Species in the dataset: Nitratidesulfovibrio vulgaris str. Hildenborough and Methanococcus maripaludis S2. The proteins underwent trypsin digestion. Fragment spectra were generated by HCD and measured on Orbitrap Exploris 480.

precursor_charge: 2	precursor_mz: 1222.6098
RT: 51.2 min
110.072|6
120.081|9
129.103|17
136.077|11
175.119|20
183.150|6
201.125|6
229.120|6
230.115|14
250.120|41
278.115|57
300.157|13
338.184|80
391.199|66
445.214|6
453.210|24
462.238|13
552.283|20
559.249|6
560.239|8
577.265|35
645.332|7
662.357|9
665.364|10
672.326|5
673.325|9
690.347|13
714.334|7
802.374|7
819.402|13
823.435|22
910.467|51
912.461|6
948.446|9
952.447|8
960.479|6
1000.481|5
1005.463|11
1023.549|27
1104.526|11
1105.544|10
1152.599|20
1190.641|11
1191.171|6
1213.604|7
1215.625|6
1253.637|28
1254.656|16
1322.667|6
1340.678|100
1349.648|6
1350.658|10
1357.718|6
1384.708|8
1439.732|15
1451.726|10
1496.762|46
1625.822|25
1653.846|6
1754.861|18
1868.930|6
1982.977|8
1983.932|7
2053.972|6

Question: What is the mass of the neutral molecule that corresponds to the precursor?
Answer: 2443.205 Da, from (m/z − 1.00728) × 2.

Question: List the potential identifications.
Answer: NYIADLEEGVSTEISGTIVDYR
Est. probability: 0.99
Alternative assignments: none found

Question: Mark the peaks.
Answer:
m/z 1340.68: y12
m/z 338.18: y2
m/z 391.20: b3
m/z 278.12: b2
m/z 910.47: y8
m/z 1496.76: y14
m/z 250.12: a2
m/z 577.27: b5
m/z 1253.64: y11
m/z 1023.55: y9
m/z 1625.82: y15
m/z 453.21: y3
m/z 823.44: y7
m/z 552.28: y4
m/z 175.12: y1
m/z 1152.60: y10
m/z 1754.86: y16
m/z 1439.73: y13
m/z 300.16: internal-IAD
m/z 690.35: b6
m/z 462.24: b4
m/z 819.40: b7
m/z 1104.53: b10
m/z 1005.46: b9
m/z 136.08: imm(Y)
m/z 665.36: y5
m/z 662.36: a6
m/z 948.45: b8
m/z 673.33: b6-NH3
m/z 1982.98: y18
m/z 560.24: b5-NH3
m/z 802.37: b7-NH3
m/z 1213.60: prec-H2O(2+)
m/z 2053.97: y19
m/z 1322.67: y12-H2O
m/z 559.25: b5-H2O
m/z 201.13: internal-IS
m/z 229.12: internal-DL
m/z 445.21: b4-NH3
m/z 672.33: b6-H2O

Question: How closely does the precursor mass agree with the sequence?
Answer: m/z calculated: 1222.5950. Resulting error: +12.1 ppm.